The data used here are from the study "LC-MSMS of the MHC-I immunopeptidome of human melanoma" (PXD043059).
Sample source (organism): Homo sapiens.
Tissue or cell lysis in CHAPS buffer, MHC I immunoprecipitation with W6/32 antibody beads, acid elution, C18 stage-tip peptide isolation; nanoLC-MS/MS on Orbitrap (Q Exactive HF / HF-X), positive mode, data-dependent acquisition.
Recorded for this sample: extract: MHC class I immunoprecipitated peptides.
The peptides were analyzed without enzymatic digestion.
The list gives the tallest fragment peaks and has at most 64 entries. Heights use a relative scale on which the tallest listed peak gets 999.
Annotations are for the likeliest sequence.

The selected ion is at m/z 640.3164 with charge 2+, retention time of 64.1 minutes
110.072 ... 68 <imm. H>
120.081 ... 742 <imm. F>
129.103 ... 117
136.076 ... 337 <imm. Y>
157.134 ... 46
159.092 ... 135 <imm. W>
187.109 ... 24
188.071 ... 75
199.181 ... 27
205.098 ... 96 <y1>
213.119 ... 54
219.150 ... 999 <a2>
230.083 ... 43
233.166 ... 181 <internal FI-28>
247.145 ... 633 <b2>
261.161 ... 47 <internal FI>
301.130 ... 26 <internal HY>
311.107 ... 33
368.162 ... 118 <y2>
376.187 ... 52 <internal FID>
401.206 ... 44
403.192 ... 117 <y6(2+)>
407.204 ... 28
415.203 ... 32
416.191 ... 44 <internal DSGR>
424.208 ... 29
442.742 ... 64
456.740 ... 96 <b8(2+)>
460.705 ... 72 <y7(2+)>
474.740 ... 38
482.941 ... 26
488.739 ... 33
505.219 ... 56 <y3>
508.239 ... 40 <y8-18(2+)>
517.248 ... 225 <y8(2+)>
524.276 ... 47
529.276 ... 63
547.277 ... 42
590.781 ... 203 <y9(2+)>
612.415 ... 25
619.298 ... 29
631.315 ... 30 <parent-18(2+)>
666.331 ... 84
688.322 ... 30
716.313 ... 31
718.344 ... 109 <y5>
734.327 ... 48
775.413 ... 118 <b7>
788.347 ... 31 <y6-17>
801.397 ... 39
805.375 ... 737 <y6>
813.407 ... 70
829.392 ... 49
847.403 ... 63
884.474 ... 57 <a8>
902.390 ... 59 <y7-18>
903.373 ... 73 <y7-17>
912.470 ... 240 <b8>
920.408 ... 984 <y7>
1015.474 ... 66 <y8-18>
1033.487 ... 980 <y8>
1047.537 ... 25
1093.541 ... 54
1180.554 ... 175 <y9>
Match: VFIDSGRHYW
Confidence: 0.99
Mass error: +2.9 ppm | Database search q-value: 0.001 | Organism: Homo sapiens | Order taken from the database: G6-R7